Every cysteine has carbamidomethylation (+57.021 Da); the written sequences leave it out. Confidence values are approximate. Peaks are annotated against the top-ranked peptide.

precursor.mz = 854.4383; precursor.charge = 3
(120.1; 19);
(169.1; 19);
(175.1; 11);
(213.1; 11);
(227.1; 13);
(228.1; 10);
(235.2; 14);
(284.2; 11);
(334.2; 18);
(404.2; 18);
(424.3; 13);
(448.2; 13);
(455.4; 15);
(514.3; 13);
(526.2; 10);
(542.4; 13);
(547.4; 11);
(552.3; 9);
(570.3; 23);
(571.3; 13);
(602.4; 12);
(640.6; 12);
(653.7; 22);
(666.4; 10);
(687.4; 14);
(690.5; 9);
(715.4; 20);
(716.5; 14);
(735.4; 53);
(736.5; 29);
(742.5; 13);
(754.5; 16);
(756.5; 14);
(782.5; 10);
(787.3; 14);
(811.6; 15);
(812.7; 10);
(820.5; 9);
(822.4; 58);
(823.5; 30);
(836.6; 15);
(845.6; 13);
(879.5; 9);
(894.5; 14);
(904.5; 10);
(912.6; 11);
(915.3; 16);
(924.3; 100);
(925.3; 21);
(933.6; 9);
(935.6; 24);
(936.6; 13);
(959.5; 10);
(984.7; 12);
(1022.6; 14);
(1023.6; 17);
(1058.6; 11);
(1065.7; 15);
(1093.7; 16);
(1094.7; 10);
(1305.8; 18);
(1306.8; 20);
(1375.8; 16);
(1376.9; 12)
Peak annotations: {"imm F": 120.1, "y1+": 175.1, "b2+": 235.2, "y4+": 404.2, "y11++": 547.4, "y13++": 653.7, "b8+": 715.4, "y7+": 735.4, "y7+ iso1": 736.5, "y8+": 822.4, "y8+ iso1": 823.5, "y18++": 924.3, "y9+": 935.6, "y9+ iso1": 936.6, "y19++": 959.5, "b11+ or y10+": 1022.6, "y11+": 1093.7, "y11+ iso1": 1094.7, "y13+": 1305.8}
Best hit: FSAGLPAAPPLFSPDASLSPSFSAAR
Estimated probability: 90%
Next best: none found
PTMs: none; Elemental formula: C118H177N29O35; Error: -1.2 ppm; Share of listed intensity explained: 45%; Backbone bonds with an ion: 10 of 25; From protein: Ubiquitin carboxyl-terminal hydrolase (TGME49_277895, S8G1F0); Precursor neutral mass: 2560.293 Da; Stretches of unproven order: F1-S2, A3-A7, P9-S13, P14-D15, A16-S17, P20-F22, S23-A25

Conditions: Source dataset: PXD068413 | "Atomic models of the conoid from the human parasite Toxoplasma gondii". The sample was prepared from Toxoplasma gondii. Isolated conoid preparation run on 12% Bis-Tris SDS-PAGE, lanes cut into three sections and pooled, in-gel trypsin digestion; 2 h gradient on C18 CSH nanocolumn, Orbitrap Eclipse OT-IT-HCD. enzyme=trypsin. The mass spectrometer was Orbitrap Eclipse. Low-resolution MS/MS; allow 0.5 m/z on fragment masses.